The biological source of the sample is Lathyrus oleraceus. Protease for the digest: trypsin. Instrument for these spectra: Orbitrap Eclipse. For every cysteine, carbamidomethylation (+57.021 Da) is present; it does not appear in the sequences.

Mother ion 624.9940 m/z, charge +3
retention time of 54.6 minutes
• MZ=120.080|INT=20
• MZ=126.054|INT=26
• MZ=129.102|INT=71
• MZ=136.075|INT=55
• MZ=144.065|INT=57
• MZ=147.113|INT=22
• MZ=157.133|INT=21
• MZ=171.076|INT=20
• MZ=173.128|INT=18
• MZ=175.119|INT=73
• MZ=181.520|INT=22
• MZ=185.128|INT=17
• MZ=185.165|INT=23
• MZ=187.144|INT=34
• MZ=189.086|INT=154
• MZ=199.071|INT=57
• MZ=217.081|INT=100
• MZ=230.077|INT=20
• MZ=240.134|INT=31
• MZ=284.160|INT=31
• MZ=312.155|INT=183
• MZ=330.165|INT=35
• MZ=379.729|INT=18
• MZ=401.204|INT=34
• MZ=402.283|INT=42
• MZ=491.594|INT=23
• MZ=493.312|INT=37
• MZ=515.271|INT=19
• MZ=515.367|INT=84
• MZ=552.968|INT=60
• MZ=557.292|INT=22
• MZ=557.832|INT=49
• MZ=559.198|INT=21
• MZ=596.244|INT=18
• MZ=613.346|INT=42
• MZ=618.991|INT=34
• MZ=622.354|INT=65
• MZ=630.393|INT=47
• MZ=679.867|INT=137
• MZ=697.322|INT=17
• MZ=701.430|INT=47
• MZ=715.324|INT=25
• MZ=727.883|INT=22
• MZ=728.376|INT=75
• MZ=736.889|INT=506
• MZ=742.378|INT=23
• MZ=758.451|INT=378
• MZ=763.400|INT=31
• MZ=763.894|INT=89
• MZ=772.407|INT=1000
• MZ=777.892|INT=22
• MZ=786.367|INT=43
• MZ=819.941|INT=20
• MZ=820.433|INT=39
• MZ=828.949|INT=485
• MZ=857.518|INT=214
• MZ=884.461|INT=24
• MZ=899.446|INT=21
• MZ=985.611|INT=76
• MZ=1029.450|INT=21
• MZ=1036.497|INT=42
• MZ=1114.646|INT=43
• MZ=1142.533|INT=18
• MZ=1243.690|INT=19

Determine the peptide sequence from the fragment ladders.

The 3+ precursor at m/z 624.9940 corresponds to a neutral mass of 1871.960 Da.

y ladder from the C-terminus, baseline water + proton = 19.018:
y1 175.119: +156.101 = R
y3 402.283: +227.164 = a gap, perhaps K + V
y4 515.367: +113.084 = L/I
y5 630.393: +115.026 = D
y6 701.430: +71.037 = A
y7 758.451: +57.021 = G
y8 857.518: +99.067 = V
y9 985.611: +128.093 = K
y11 1243.690: +258.079 = a gap consistent with E + E
Step from the last y ion to MH+: 629.28 = residues left unassigned

Reading from the N-terminal end, the b series starts at a proton (1.007):
b2 217.081: +216.074 = a gap, perhaps D + T, or E + S
b3 330.165: +113.084 = L/I
b4 401.204: +71.039 = A

The complement of y 1243.690 lies 229.08 from b 401.204: a gap, perhaps D + N

Combined: (216.074 Da)LA(229.08 Da)(258.079 Da)KVGADL(227.164 Da)R. These steps give only the mass of each gap. Mass does not tell L from I, so L stands for either.

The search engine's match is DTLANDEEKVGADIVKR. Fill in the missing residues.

The gap of 216.074 is DT, calculated 216.075.
The gap of 229.08 is ND, calculated 229.070.
The gap of 258.079 is EE, calculated 258.085.
The gap of 227.164 is VK, calculated 227.163.
Peptide mass: 1871.959 Da (calculated).

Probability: 99%
Fragment assignments: y1+ (175.119), y3+ (402.283), y4+ (515.367), y5+ (630.393), y6+ (701.430), y7+ (758.451), y7++ (379.729), y8+ (857.518), y9+ (985.611), y9++ (493.312), y10++ (557.832), y11+ (1243.690), y11++ (622.354), y12++ (679.867), y13++ (736.889), y14++ (772.407), y14+++ (515.271), y15++ (828.949), y15+++ (552.968), b2+ (217.081), b3+ (330.165), b4+ (401.204), y11-H2O++ (613.346), y13-H2O++ (727.883), y13-NH3++ (728.376), y14-H2O++ (763.400), y14-NH3++ (763.894), y15-H2O++ (819.941), y15-NH3++ (820.433), b2-H2O+ (199.071), b3-H2O+ (312.155), a2+ (189.086), precursor-H2O+++ (618.991), int. LA-CO (157.133), int. LA (185.128), int. ND (230.077)